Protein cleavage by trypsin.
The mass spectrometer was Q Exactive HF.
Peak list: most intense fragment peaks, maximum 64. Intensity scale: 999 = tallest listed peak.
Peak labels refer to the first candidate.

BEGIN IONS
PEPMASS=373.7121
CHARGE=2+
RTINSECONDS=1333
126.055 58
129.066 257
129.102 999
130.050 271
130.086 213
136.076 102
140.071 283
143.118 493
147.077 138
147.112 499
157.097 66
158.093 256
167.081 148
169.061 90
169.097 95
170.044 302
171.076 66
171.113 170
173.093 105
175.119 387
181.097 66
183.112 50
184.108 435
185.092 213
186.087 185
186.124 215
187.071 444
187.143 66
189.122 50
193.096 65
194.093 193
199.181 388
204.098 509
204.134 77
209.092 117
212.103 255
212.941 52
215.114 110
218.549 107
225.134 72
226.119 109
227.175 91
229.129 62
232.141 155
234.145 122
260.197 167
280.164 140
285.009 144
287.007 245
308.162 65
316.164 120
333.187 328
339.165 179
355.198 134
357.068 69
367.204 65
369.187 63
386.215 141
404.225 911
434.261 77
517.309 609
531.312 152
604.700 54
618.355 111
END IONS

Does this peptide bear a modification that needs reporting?
No modification to report.

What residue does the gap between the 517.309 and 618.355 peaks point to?
The spacing comes out at 101.046. That corresponds to threonine (T), residue mass 101.048.

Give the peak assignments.
y1-17 (158.093), y1 (175.119), b2-18 (212.103), y2-17 (215.114), y2 (232.141), y3-17 (316.164), y3 (333.187), y4-18 (386.215), y4 (404.225), y5 (517.309), y6 (618.355)

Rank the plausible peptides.
QTIATGR
Est. probability: 99%
Alternatives: none close

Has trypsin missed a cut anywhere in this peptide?
Zero missed sites.